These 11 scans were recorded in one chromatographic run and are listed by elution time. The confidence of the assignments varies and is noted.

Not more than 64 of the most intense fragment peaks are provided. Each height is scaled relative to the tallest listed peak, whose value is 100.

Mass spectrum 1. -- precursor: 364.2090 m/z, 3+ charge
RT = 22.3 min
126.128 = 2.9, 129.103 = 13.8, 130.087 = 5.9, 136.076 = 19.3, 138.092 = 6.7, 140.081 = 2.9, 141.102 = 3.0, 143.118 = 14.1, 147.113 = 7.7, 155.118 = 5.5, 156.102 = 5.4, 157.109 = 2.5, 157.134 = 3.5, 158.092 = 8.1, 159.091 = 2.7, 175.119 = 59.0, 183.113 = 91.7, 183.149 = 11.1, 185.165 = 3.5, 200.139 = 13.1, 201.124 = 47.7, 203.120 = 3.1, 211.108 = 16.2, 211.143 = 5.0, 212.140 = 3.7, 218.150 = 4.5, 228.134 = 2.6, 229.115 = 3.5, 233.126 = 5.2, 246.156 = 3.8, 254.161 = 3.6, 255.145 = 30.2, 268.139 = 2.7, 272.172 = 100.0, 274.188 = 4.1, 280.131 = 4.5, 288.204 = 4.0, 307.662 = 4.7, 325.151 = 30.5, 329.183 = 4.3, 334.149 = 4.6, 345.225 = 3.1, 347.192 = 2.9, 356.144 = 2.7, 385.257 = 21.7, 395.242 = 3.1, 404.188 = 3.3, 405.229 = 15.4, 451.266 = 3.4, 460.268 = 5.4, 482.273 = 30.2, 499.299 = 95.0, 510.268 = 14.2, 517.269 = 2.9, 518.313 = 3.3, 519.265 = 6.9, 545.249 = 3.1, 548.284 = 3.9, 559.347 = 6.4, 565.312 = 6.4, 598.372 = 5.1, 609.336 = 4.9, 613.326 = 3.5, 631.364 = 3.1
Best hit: IKDNTLMVR with an M+1 precursor, less likely
Ions assigned:
ion	m/z
y(1)-H2O+	157.11
y(1)-NH3+	158.09
y(1)+	175.12
y(3)++	203.12
y(2)+	274.19
y(3)+	405.23
y(4)+	518.31

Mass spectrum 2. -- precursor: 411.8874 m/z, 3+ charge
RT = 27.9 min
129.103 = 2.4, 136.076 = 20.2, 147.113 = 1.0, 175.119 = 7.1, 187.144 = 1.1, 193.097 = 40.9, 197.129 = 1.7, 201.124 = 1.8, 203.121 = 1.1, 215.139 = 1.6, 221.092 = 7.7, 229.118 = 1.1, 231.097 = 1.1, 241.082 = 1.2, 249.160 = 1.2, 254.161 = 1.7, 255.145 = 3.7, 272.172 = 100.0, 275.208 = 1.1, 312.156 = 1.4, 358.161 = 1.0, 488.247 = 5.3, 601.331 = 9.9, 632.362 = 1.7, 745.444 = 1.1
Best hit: VEEELDELKK with an M+2 precursor, highly likely
Ions assigned:
ion	m/z
y(1)-H2O+	129.10
y(1)+	147.11
a(2)+	201.12
b(2)+	229.12
y(2)+	275.21
b(3)+	358.16
y(5)+	632.36
y(6)+	745.44

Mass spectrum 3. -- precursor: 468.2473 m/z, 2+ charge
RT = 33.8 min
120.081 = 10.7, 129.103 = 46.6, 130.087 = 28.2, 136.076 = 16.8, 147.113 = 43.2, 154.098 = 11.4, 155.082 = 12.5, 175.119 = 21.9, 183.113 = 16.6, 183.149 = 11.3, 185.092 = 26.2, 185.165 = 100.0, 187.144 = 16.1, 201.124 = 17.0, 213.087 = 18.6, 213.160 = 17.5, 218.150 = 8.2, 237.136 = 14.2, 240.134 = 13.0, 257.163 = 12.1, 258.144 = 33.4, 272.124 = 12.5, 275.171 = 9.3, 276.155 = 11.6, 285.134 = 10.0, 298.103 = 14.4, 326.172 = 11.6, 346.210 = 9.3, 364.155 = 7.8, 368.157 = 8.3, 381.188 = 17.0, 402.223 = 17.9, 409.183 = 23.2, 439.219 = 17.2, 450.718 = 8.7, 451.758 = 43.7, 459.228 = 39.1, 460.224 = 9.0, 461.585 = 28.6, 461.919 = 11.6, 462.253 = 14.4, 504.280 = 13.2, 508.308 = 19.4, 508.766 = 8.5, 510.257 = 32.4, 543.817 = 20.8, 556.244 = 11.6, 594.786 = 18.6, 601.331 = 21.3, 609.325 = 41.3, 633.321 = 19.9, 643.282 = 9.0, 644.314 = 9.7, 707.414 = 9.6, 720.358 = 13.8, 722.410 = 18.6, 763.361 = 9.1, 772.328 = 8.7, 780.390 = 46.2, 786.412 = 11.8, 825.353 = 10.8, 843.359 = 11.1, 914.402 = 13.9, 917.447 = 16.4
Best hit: DPIVAYEK with an M+1 precursor, almost certain
Ions assigned:
ion	m/z
y(1)-H2O+	129.10
y(1)-NH3+	130.09
immonium Y	136.08
y(1)+	147.11
a(2)+	185.09
b(2)+	213.09
y(2)-H2O+	258.14
y(2)+	276.16
b(3)+	326.17
y(3)+	439.22
y(4)+	510.26
y(5)+	609.33
y(6)+	722.41

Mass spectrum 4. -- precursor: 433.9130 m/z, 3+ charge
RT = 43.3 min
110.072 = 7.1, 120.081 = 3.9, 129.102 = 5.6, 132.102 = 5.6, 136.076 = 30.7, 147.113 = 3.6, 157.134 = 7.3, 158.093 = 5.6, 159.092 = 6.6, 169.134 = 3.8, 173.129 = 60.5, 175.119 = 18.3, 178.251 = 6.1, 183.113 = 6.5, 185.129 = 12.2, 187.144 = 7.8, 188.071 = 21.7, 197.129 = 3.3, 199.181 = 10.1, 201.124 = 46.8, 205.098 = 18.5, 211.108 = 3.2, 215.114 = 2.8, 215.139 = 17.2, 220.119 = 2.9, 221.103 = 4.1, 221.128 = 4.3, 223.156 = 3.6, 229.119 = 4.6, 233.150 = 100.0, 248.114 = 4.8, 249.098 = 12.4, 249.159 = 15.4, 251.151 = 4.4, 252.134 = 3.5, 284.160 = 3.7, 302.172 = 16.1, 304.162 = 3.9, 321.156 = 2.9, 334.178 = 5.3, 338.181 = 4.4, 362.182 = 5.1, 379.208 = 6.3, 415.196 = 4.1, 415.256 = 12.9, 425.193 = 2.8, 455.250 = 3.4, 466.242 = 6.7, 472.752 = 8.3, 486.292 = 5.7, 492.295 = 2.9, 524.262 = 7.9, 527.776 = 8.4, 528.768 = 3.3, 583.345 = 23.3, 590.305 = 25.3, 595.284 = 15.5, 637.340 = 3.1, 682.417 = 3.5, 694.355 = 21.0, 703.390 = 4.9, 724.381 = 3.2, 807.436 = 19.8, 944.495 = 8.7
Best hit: LLQHLVEQYR with an M+1 precursor, almost certain
Ions assigned:
ion	m/z
immonium H	110.07
immonium Y	136.08
y(1)-NH3+	158.09
y(1)+	175.12
a(2)+	199.18
y(2)-NH3+	321.16
y(2)+	338.18
internal LQH	379.21
y(3)+	466.24
y(7)++	472.75
b(4)+	492.30
y(8)-H2O++	527.78
y(4)+	595.28
y(5)+	694.36
y(6)+	807.44
y(7)+	944.50

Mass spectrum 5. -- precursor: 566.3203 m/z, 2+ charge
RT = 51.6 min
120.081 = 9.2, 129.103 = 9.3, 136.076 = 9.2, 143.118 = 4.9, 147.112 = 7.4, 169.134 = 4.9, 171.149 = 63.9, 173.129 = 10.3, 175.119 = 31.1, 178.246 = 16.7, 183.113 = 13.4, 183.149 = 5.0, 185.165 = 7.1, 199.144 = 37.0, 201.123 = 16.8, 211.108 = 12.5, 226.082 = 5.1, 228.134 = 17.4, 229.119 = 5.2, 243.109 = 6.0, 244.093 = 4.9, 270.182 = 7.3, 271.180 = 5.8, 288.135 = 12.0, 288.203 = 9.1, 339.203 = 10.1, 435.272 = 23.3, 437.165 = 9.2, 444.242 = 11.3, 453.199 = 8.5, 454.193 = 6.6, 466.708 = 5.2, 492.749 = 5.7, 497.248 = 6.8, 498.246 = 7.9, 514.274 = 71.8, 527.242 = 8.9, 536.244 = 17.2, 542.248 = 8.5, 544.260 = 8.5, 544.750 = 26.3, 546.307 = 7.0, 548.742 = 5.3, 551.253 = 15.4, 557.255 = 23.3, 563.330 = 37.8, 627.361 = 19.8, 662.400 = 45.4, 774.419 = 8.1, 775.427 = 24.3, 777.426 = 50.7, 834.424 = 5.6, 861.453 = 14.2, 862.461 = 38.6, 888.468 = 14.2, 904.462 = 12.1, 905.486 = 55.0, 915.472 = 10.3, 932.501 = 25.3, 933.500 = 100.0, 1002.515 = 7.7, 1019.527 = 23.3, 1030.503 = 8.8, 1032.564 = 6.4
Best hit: VVASFLPGQGR with an M+1 precursor, almost certain
Ions assigned:
ion	m/z
immonium F	120.08
a(2)+	171.15
y(1)+	175.12
b(2)+	199.14
internal GQG	243.11
b(3)+	270.18
b(4)-H2O+	339.20
y(5)-NH3+	497.25
y(5)+	514.27
y(6)+	627.36
y(7)+	774.42
y(7)+ M+1	775.43
y(8)+	861.45
y(8)+ M+1	862.46
y(9)-NH3+	915.47
y(9)+	932.50
y(9)+ M+1	933.50

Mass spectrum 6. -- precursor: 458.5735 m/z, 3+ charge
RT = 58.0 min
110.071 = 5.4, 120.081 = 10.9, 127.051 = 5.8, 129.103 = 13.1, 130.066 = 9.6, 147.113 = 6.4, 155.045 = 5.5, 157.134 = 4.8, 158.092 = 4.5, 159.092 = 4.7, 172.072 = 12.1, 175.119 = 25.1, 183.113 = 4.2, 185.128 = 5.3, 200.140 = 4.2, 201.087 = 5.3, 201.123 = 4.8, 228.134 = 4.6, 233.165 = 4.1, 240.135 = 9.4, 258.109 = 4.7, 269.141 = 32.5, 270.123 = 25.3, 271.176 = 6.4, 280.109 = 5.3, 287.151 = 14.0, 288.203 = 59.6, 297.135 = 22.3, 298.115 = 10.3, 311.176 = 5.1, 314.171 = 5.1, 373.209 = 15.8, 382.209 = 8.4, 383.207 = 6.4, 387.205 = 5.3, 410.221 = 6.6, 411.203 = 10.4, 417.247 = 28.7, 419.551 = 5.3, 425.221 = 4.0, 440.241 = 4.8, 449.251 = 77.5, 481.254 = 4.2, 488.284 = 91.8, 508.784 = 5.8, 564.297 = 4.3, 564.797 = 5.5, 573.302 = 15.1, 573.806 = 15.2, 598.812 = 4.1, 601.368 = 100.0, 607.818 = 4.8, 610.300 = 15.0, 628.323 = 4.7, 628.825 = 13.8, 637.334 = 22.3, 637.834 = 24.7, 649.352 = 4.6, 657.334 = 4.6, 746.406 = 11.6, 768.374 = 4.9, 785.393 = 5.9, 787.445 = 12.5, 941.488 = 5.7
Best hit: GNLFGVQFHPEK with an M+1 precursor, highly likely
Ions assigned:
ion	m/z
immonium H	110.07
immonium F	120.08
y(1)-H2O+	129.10
y(2)-NH3++	130.07
y(1)+	147.11
b(2)-NH3+	155.05
b(2)+	172.07
y(3)+	373.21
y(5)+	657.33
y(6)-NH3+	768.37
y(6)+	785.39
y(8)+	941.49

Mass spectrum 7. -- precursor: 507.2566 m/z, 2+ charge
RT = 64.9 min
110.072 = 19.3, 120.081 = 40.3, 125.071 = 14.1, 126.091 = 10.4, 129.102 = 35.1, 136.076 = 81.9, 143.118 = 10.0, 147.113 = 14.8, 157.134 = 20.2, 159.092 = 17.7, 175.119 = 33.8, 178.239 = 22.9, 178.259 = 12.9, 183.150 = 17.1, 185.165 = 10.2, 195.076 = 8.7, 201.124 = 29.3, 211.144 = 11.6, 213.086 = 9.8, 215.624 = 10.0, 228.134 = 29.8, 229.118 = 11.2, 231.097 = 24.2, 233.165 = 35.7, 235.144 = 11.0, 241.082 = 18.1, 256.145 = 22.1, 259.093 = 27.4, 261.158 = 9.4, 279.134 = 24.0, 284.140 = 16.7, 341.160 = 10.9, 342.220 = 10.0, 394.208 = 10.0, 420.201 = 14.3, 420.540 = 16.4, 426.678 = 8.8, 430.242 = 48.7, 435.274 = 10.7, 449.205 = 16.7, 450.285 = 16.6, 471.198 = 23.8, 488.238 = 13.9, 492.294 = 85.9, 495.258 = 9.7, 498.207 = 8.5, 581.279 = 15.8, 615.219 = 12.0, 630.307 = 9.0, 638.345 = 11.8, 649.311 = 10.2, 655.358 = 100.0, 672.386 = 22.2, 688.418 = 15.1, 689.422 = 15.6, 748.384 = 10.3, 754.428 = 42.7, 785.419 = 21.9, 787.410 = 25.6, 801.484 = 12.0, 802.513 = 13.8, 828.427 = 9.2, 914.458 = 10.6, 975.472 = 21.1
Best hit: EEVYGFLR with an M+1 precursor, highly likely
Ions assigned:
ion	m/z
immonium F	120.08
immonium Y	136.08
y(1)+	175.12
a(2)+	231.10
b(2)-H2O+	241.08
b(2)+	259.09
y(3)+	435.27
internal EVYG	449.21
y(4)+	492.29
y(5)+	655.36
y(6)+	754.43

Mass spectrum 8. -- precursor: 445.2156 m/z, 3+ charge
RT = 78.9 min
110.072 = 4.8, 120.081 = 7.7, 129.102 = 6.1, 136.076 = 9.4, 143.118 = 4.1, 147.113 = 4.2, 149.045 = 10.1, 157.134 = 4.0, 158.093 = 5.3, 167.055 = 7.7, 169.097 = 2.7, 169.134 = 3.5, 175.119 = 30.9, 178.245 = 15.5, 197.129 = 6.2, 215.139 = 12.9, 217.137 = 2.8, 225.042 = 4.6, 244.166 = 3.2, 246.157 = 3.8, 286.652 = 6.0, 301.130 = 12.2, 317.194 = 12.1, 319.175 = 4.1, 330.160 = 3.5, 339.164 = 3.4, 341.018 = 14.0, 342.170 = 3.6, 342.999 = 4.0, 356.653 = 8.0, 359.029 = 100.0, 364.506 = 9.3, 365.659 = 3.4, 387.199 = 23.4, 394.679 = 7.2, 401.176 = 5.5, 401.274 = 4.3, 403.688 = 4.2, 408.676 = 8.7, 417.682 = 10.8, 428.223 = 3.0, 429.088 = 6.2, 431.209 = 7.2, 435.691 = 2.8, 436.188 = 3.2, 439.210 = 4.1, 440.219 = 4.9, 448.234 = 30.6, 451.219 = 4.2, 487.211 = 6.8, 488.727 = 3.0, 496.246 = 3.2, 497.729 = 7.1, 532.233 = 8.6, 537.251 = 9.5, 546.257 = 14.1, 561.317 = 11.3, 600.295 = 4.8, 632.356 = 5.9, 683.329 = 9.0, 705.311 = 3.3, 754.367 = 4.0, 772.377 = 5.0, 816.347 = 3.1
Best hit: ELPDVIEIPDR with a calcium ion in place of two protons (+37.947 Da) (unlocalised), highly likely
Ions assigned:
ion	m/z
y(1)-NH3+	158.09
y(1)+	175.12
a(2)+	215.14
y(9)+++	364.51
y(3)+	387.20
parent-H2O+++	439.21
y(8)-H2O++	488.73
y(8)++	497.73
y(9)-H2O++	537.25
y(9)++	546.26
b(6)+	705.31
b(7)-H2O+	816.35

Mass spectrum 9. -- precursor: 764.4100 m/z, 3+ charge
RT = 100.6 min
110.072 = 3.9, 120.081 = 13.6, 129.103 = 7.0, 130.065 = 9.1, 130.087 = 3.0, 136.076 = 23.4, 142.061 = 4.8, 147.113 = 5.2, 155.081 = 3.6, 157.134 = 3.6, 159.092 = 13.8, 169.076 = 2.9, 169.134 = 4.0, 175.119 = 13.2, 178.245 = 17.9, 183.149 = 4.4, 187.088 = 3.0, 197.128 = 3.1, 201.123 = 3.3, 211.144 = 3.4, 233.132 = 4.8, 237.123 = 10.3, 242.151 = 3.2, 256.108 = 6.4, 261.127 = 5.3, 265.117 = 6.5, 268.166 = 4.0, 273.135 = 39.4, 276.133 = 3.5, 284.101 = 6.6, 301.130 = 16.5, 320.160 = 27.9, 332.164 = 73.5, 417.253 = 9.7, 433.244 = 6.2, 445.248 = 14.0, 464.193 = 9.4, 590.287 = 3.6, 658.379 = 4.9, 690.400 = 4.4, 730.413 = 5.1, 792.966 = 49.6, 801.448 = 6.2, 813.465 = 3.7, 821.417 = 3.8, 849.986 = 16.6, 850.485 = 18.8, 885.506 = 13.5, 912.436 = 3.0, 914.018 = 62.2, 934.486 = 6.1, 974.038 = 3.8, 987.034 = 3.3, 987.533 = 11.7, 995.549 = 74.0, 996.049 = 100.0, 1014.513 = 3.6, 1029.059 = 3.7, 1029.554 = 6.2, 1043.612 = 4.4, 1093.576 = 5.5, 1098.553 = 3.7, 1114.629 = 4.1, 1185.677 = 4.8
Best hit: NWYGANPATLAATLRPLAAYR with an M+1 precursor, highly likely
Ions assigned:
ion	m/z
immonium Y	136.08
immonium W	159.09
y(1)+	175.12
internal PL-CO	183.15
internal PL	211.14
a(2)+	273.14
b(2)-NH3+	284.10
b(2)+	301.13
b(3)+	464.19
y(6)+	690.40
y(15)++	792.97
y(16)++	849.99
y(16)++ M+1	850.49
y(17)++	885.51
y(18)++	914.02
y(19)-NH3++	987.03
y(19)-NH3++ M+1	987.53
y(19)++	995.55
y(19)++ M+1	996.05
y(10)-NH3+	1114.63
y(11)-NH3+	1185.68

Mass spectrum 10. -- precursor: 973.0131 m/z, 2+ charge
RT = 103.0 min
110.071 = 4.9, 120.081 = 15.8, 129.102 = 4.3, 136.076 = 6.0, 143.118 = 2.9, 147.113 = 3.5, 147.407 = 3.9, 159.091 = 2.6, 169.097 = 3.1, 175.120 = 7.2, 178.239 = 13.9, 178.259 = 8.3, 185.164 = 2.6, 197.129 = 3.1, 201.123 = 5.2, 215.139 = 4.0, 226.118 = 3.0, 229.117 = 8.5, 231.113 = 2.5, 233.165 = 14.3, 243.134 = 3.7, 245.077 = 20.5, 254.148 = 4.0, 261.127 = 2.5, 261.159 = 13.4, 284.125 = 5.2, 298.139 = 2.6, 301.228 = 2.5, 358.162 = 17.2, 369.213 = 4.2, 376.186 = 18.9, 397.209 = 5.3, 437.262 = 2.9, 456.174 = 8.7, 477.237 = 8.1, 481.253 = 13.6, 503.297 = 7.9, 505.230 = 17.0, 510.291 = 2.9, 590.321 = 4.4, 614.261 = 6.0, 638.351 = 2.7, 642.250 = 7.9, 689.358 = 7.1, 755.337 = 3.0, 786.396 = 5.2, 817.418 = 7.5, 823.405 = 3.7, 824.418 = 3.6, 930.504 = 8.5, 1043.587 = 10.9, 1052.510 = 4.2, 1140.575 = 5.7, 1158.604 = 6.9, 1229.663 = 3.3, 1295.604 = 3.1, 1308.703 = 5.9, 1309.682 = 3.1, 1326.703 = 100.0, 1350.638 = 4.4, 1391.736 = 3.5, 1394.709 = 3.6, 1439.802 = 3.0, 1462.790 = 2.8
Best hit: FLDEIPADLIQGEGTGLR with an M+1 precursor, almost certain
Ions assigned:
ion	m/z
immonium F	120.08
internal PA	169.10
y(1)+	175.12
internal LD-CO	201.12
internal EI-CO	215.14
internal LD	229.12
a(2)+	233.17
internal EI	243.13
internal DE	245.08
b(2)+	261.16
internal PAD	284.13
internal LDE	358.16
b(3)+	376.19
internal IPAD	397.21
a(4)+	477.24
y(5)+	503.30
b(4)+	505.23
internal PADLI	510.29
internal PADLIQ	638.35
y(7)+	689.36
b(7)+	786.40
y(8)+	817.42
y(9)+	930.50
y(10)+	1043.59
y(11)+	1158.60
y(12)+	1229.66
y(13)-H2O+	1308.70
y(13)-NH3+	1309.68
y(13)+	1326.70
y(14)+	1439.80

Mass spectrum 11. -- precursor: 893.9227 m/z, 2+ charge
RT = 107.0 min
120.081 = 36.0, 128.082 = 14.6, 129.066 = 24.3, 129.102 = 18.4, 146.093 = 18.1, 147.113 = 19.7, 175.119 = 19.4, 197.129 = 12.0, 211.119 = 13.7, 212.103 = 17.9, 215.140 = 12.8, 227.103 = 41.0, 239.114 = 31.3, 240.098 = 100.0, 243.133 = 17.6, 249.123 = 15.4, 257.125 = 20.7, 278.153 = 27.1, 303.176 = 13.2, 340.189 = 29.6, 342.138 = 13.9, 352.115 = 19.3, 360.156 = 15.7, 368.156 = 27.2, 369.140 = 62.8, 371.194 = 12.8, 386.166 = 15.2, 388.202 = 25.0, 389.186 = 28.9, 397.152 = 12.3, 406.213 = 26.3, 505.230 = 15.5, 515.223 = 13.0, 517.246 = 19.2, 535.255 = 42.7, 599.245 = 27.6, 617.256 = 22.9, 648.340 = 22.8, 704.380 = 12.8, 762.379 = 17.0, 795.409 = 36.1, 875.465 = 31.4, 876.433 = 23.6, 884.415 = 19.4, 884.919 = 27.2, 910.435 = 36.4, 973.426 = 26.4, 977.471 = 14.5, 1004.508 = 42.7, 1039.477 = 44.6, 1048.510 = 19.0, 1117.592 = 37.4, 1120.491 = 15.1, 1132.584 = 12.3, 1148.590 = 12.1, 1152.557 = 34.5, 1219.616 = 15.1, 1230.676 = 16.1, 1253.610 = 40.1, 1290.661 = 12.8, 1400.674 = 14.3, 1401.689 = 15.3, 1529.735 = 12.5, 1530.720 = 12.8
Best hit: QQEFTLEDFLEQMK with an M+1 precursor, almost certain
Ions assigned:
ion	m/z
immonium F	120.08
y(1)-H2O+	129.10
y(1)+	147.11
internal TL-H2O	197.13
internal TL	215.14
b(2)-H2O+	239.11
b(2)-NH3+	240.10
internal LE	243.13
internal FT	249.12
b(2)+	257.13
y(2)+	278.15
b(3)-H2O+	368.16
b(3)-NH3+	369.14
internal LEQ	371.19
b(3)+	386.17
y(3)-H2O+	388.20
y(3)-NH3+	389.19
y(3)+	406.21
internal LEDF	505.23
b(4)-H2O+	515.22
y(4)-H2O+	517.25
y(4)+	535.26
b(5)-NH3+	617.26
y(5)+	648.34
y(6)+	795.41
parent-H2O++	884.42
parent-H2O++ M+1	884.92
y(7)+	910.44
b(8)-H2O+	973.43
y(8)+	1039.48
b(9)-H2O+	1120.49
y(9)+	1152.56
y(10)+	1253.61
y(11)+	1400.67
y(11)+ M+1	1401.69

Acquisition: The sample comes from Moorella thermoacetica ATCC 39073. Experimental condition: strain: ATCC 39073. The enzyme used for digestion was trypsin. Mass spectrometer Orbitrap Fusion Lumos, fragmentation HCD.